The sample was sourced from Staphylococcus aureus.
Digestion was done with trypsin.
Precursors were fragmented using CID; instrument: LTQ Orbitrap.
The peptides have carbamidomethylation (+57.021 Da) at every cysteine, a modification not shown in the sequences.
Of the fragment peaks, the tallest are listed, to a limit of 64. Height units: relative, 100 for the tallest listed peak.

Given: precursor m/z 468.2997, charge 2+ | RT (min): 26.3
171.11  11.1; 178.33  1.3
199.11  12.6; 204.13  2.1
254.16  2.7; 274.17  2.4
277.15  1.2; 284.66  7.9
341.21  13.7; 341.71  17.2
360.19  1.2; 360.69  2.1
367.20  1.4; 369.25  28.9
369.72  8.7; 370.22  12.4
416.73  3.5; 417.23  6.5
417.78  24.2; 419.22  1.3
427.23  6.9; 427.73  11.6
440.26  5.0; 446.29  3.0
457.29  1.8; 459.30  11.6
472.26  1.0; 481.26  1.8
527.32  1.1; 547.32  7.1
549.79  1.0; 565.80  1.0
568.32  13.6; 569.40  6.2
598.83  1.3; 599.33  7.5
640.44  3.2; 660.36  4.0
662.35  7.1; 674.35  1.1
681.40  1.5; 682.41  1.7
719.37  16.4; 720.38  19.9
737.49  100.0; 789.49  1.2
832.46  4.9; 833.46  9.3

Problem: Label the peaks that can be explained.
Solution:
569.40: y5
640.44: y6
737.49: y7
369.25: y7 2+
417.78: y8 2+
199.11: b2
367.20: b4
789.49: b8
171.11: a2
459.30: prec-H2O 2+

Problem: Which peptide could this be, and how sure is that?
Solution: TPPAPVLLK (99%)

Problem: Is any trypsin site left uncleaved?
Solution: Missed cleavages: none.

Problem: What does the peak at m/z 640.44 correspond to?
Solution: The peak at m/z 640.44 belongs to y6, i.e. the last 6 residues (APVLLK), charge 1+.

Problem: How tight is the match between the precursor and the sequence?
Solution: Calc. m/z 468.2999, error -0.3 ppm.